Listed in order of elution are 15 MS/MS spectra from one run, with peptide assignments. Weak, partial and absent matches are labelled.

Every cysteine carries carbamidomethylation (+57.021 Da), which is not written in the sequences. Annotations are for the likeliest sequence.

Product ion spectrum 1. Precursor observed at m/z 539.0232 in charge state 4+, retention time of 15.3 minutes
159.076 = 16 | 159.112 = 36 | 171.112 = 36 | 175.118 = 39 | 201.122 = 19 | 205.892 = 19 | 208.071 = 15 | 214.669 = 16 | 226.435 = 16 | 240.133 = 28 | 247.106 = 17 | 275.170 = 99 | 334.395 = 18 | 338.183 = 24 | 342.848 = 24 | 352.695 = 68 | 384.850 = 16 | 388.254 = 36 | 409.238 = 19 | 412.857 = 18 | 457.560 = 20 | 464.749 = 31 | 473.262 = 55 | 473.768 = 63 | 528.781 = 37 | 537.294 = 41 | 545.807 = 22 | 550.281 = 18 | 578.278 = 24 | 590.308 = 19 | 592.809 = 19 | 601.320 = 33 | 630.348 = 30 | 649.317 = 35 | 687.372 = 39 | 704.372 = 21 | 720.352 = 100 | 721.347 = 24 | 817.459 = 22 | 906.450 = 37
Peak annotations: nothing assigned
Proposed peptide: no confident match

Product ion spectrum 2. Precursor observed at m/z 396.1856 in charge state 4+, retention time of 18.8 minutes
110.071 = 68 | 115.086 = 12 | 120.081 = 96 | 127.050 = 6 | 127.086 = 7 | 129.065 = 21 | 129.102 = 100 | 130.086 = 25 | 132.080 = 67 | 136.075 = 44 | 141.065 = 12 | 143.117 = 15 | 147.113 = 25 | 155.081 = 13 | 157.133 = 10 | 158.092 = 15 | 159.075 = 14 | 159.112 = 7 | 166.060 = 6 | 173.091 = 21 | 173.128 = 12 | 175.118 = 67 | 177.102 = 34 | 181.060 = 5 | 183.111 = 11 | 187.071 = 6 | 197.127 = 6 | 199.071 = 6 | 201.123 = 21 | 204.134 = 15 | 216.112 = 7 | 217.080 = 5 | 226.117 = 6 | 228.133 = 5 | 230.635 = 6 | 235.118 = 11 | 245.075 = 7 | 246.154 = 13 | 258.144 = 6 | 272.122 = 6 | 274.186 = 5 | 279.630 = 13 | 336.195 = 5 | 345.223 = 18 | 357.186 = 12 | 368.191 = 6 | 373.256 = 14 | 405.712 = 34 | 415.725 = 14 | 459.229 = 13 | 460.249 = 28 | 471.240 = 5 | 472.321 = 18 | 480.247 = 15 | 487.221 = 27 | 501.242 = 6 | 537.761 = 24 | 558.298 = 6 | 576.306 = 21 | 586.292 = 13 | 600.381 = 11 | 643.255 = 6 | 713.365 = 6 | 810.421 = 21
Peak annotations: nothing assigned
Proposed peptide: no confident match

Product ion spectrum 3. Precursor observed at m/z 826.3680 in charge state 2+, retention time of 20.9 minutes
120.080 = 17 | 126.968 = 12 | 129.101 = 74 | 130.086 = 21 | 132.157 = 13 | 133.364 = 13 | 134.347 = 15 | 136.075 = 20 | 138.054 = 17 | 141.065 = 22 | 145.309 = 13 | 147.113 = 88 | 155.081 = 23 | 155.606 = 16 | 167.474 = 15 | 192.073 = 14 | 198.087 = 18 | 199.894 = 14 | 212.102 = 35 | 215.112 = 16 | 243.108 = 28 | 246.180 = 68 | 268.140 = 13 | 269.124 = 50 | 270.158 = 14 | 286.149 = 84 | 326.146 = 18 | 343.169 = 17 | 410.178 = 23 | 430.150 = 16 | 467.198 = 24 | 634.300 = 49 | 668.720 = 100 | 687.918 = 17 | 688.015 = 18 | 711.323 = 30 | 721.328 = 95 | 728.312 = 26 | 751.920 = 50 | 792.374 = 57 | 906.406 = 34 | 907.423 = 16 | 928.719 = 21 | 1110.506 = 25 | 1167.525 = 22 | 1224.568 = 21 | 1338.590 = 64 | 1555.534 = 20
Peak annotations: 147.11 -> y1 +K | 792.37 -> y8 | 129.10 -> y1-H2O | 130.09 -> y1-NH3
Proposed peptide: KEENETETSPSASDK
Probability correct: 0.60

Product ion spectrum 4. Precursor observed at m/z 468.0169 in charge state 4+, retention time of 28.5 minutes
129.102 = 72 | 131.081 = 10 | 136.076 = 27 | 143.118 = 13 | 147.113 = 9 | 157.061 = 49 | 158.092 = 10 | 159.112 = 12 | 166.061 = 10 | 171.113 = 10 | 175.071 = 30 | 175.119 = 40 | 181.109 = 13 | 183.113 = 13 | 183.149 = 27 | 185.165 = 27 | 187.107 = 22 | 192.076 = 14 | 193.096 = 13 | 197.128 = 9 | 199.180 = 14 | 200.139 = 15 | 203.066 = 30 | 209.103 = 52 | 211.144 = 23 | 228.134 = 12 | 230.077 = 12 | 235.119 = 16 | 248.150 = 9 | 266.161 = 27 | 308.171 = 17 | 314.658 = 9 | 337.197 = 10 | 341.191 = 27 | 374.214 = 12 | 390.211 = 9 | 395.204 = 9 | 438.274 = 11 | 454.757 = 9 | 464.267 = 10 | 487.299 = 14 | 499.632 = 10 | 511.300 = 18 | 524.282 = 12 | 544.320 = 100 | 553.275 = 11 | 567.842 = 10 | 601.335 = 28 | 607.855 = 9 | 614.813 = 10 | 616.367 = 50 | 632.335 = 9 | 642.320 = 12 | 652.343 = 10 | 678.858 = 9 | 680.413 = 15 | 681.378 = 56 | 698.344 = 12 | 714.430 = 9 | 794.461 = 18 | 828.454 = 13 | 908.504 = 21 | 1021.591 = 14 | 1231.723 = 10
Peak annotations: nothing assigned
Proposed peptide: none found

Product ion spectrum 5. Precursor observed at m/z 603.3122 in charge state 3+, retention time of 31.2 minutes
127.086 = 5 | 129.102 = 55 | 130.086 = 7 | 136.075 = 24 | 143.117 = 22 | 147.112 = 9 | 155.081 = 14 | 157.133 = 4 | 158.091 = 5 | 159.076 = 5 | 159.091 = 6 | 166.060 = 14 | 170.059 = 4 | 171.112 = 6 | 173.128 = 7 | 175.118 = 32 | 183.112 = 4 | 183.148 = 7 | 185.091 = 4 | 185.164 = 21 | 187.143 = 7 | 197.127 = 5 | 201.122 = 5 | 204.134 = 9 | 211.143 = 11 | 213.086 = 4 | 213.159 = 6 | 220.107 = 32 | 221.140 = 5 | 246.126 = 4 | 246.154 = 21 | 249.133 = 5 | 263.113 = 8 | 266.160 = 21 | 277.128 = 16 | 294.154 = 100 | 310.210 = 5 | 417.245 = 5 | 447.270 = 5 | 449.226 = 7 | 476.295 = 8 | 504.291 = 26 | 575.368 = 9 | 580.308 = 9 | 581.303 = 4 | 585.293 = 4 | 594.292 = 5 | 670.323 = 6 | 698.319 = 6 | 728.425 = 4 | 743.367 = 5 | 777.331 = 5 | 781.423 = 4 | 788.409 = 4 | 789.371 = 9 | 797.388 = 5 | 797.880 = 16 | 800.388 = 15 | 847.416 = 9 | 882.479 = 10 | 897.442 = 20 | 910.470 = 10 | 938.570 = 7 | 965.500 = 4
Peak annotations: nothing assigned
Proposed peptide: no reliable match

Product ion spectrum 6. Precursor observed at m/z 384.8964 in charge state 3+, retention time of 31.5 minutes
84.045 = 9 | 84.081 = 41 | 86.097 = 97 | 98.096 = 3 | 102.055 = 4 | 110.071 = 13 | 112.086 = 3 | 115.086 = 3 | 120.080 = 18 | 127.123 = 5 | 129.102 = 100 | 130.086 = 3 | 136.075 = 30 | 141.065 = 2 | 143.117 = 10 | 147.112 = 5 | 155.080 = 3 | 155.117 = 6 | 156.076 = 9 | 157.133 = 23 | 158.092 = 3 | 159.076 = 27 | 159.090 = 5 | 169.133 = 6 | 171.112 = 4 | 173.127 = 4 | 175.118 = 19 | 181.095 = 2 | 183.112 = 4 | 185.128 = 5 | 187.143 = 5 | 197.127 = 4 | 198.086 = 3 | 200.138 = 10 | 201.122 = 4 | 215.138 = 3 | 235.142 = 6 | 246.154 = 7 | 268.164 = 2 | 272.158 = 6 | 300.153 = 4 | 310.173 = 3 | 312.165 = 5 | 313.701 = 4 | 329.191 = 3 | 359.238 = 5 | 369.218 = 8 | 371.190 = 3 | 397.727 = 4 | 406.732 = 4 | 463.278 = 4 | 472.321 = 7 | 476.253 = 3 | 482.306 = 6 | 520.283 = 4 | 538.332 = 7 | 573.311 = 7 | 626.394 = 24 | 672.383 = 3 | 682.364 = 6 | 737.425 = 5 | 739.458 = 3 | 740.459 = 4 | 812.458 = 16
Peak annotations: nothing assigned
Proposed peptide: no confident match

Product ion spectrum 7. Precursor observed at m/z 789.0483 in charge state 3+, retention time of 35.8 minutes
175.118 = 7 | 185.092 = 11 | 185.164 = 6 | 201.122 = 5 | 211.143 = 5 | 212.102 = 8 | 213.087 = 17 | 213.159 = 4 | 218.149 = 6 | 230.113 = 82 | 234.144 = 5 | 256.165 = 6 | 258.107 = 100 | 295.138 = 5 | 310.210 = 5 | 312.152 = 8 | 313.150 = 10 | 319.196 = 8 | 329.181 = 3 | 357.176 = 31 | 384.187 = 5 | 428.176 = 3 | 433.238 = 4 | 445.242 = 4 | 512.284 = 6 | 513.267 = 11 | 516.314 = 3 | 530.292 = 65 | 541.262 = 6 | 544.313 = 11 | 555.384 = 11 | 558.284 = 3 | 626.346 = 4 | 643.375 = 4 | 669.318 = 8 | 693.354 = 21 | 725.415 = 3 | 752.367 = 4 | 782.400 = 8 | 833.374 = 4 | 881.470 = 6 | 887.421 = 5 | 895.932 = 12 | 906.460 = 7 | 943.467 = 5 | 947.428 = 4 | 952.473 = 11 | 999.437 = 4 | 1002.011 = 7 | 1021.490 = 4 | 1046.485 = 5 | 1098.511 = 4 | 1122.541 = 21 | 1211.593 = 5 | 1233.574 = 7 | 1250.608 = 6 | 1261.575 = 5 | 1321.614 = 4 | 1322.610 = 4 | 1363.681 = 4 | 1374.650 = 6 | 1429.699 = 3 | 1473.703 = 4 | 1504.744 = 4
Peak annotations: nothing assigned
Proposed peptide: unidentified

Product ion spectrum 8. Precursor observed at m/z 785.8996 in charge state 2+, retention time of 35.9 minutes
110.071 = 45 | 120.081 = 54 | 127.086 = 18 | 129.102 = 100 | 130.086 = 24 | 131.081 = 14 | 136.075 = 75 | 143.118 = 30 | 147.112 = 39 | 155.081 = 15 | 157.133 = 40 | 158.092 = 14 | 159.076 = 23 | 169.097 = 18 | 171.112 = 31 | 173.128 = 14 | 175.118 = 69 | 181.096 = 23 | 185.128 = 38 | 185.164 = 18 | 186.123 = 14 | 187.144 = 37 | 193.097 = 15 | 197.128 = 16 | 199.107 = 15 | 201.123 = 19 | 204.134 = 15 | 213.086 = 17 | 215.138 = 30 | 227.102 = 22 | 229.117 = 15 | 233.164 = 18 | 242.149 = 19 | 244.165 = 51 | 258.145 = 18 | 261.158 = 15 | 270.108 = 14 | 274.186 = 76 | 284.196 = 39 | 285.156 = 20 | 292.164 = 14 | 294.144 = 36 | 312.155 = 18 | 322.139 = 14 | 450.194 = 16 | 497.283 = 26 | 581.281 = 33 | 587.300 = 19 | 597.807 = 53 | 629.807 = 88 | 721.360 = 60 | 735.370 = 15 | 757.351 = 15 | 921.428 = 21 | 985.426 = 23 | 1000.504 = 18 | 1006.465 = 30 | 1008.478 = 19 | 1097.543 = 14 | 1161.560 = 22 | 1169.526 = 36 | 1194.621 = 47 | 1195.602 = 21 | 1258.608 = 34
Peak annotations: 175.12 -> y1 +R | 274.19 -> y2 +V | 1161.56 -> y10 | 581.28 -> y10 2+ | 1258.61 -> y11 +P | 629.81 -> y11 2+ | 185.13 -> b2 +AL | 158.09 -> y1-NH3 | 1000.50 -> y9-CH4SO | 597.81 -> y11-CH4SO 2+ | 157.13 -> a2
Proposed peptide: ALQPPGTLEM[+15.9949]QDVR
Probability correct: 0.65

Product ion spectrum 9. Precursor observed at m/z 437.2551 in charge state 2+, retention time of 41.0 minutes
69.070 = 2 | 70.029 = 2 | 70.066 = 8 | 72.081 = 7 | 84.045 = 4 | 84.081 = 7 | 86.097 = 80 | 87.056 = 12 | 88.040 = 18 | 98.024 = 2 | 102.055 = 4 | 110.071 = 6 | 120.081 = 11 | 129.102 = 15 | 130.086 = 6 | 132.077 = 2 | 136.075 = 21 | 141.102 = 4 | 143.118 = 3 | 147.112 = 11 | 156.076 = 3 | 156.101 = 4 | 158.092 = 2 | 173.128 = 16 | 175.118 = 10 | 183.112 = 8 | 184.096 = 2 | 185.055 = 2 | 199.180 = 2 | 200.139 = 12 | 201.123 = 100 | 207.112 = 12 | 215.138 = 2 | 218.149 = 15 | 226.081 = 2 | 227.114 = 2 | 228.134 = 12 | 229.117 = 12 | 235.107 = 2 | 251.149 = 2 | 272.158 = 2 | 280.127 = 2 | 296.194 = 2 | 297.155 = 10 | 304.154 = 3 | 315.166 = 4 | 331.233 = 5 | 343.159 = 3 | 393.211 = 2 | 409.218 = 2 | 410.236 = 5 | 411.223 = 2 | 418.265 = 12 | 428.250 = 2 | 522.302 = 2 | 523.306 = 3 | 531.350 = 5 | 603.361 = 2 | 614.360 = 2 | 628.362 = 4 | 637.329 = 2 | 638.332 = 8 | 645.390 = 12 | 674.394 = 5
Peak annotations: 147.11 -> y1 +K | 218.15 -> y2 +A | 331.23 -> y3 +I | 418.27 -> y4 +S | 531.35 -> y5 +I | 645.39 -> y6 +N | 229.12 -> b2 +DL | 343.16 -> b3 +N | 129.10 -> y1-H2O | 130.09 -> y1-NH3 | 200.14 -> y2-H2O | 628.36 -> y6-NH3 | 88.04 -> a1 | 201.12 -> a2 | 315.17 -> a3 | 428.25 -> p-H2O 2+ | 228.13 -> internal-LN | 272.16 -> internal-SIA | 84.08 -> imm(K-NH3) | 86.10 -> imm(L/I) | 87.06 -> imm(N)
Proposed peptide: DLNISIAK
Probability correct: 0.95
Modifications: none
Precursor mass error: -1.2 ppm
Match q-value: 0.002
Organism: Phaeodactylum tricornutum

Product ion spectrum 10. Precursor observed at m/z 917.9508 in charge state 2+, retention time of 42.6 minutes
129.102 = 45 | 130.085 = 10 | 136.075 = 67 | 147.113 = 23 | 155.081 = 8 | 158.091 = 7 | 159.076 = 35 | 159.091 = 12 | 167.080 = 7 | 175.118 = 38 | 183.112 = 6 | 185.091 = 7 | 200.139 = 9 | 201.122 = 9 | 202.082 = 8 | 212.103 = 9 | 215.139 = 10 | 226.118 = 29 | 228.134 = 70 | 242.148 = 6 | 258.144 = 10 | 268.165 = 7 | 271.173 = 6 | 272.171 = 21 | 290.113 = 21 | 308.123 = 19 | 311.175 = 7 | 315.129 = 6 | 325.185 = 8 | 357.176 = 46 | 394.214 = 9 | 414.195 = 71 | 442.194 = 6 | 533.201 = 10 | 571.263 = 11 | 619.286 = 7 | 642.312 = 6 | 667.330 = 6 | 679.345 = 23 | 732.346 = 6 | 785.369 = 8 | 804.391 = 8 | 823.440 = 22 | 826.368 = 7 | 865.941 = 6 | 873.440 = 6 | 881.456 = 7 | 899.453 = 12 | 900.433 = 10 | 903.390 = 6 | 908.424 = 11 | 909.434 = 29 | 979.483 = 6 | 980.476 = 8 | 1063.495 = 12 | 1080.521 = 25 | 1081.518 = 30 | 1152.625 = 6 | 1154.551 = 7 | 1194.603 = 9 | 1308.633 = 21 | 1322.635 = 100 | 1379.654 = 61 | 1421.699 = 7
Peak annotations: nothing assigned
Proposed peptide: no reliable match

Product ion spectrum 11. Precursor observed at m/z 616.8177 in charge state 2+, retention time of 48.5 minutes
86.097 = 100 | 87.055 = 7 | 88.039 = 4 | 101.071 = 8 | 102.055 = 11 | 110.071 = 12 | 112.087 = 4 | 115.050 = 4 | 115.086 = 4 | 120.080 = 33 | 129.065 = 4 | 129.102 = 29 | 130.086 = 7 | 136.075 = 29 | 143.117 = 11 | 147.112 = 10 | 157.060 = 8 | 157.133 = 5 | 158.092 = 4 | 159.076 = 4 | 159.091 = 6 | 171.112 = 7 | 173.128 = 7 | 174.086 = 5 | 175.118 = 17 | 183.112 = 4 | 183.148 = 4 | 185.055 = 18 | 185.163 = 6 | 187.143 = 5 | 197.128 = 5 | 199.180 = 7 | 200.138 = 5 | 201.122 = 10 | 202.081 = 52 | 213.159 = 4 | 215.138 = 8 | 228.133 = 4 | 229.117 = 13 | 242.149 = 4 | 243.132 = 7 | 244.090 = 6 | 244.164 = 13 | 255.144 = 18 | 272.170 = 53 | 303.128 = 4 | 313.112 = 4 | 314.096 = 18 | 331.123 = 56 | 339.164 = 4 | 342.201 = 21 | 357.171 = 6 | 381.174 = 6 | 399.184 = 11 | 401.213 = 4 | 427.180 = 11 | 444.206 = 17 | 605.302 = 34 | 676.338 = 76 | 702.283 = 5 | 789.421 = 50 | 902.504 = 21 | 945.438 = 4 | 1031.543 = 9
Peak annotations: nothing assigned
Proposed peptide: unidentified

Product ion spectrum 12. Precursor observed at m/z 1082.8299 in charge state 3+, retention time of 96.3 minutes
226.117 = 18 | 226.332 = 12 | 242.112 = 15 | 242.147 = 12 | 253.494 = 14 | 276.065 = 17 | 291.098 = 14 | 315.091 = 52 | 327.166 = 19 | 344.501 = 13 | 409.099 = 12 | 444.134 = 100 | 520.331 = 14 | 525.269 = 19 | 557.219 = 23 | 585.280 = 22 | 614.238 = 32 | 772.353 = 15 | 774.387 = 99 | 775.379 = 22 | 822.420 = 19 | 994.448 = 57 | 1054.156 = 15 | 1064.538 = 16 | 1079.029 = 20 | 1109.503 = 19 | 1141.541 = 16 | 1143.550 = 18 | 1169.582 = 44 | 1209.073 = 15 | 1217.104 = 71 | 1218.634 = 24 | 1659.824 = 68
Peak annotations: nothing assigned
Proposed peptide: none found

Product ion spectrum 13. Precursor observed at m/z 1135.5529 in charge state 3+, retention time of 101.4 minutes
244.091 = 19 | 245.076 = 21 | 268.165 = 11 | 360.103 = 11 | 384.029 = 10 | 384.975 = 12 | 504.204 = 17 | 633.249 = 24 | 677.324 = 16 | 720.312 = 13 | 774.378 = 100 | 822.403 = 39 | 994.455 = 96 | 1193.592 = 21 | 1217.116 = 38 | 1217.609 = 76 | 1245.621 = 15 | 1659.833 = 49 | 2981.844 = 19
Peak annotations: nothing assigned
Proposed peptide: unidentified

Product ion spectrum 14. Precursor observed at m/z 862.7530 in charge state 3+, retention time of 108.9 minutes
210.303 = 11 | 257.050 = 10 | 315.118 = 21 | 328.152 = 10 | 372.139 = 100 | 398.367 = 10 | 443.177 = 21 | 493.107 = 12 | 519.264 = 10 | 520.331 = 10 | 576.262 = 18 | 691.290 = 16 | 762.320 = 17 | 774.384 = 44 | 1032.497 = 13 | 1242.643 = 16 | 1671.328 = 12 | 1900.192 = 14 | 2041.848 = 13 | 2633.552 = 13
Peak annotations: nothing assigned
Proposed peptide: none found

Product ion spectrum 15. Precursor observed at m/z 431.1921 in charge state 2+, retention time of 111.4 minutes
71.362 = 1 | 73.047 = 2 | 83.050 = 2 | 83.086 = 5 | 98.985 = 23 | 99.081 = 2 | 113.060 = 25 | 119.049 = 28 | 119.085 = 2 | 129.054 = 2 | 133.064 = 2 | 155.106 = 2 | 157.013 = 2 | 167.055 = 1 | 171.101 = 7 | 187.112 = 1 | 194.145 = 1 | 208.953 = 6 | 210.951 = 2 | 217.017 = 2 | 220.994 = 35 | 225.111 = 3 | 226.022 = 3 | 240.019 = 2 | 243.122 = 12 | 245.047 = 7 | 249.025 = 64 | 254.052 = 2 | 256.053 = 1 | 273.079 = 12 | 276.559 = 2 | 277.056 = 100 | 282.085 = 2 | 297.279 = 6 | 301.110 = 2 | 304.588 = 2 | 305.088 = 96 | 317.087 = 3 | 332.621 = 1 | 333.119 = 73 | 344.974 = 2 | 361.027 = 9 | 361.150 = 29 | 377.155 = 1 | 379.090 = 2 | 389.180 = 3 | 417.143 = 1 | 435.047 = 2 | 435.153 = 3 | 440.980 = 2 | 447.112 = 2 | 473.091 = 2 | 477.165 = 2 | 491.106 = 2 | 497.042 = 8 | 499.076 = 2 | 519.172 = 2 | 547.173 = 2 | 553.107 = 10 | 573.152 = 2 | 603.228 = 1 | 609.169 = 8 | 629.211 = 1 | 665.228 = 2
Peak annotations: nothing assigned
Proposed peptide: no confident match

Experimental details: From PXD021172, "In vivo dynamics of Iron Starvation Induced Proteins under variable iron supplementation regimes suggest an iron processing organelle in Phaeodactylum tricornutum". The sample under study is from Phaeodactylum tricornutum. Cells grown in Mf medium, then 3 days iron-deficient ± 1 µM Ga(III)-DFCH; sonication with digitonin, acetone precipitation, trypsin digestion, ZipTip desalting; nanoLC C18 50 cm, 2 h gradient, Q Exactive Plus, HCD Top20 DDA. Proteolysis was carried out with trypsin. These spectra were measured on Q Exactive Plus.